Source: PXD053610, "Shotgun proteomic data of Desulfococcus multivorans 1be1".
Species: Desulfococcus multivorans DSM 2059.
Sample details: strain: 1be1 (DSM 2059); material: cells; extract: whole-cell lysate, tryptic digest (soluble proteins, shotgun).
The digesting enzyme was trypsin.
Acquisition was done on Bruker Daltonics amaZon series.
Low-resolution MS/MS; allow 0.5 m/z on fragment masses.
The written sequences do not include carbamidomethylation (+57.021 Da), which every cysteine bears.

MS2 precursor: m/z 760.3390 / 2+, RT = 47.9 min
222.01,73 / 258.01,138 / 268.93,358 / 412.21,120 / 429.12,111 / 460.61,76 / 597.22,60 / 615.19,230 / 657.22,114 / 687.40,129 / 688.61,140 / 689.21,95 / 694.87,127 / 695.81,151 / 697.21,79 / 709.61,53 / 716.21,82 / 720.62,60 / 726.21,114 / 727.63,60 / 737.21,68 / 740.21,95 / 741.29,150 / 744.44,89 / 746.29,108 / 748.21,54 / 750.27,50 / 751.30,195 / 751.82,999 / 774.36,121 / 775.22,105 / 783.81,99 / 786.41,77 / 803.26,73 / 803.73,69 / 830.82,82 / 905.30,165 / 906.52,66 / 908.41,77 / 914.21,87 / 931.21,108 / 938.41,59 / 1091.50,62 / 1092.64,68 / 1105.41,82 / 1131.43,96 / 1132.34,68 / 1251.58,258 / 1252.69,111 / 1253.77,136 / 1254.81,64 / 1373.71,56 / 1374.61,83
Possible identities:
* MHCSVMGQEALEK | almost certain
Molecular formula: C61H102N18O21S3; Monoisotopic mass: 1518.6629 Da; Mass error: +0.4 ppm; Order not fixed by the main ion series: S4-V5, E9-A10, L11-E12
Peak identities:
222.01,73 unknown / 258.01,138 y2-H2O / 268.93,358 b2 / 412.21,120 unknown / 429.12,111 b3 / 460.61,76 unknown / 597.22,60 b5-H2O / 615.19,230 b5 / 657.22,114 unknown / 687.40,129 b12++ / 688.61,140 unknown / 689.21,95 unknown / 694.87,127 y12++ / 695.81,151 unknown / 697.21,79 unknown / 709.61,53 unknown / 716.21,82 unknown / 720.62,60 unknown / 726.21,114 unknown / 727.63,60 unknown / 737.21,68 unknown / 740.21,95 unknown / 741.29,150 unknown / 744.44,89 unknown / 746.29,108 b6 / 748.21,54 unknown / 750.27,50 unknown / 751.30,195 p-H2O++ / 751.82,999 unknown / 774.36,121 y7 / 775.22,105 unknown / 783.81,99 unknown / 786.41,77 unknown / 803.26,73 b7 / 803.73,69 unknown / 830.82,82 unknown / 905.30,165 y8 / 906.52,66 unknown / 908.41,77 unknown / 914.21,87 b8-NH3 / 931.21,108 b8 / 938.41,59 unknown / 1091.50,62 y10 / 1092.64,68 unknown / 1105.41,82 unknown / 1131.43,96 b10 / 1132.34,68 b10 13C / 1251.58,258 y11 / 1252.69,111 y11 13C / 1253.77,136 unknown / 1254.81,64 unknown / 1373.71,56 b12 / 1374.61,83 unknown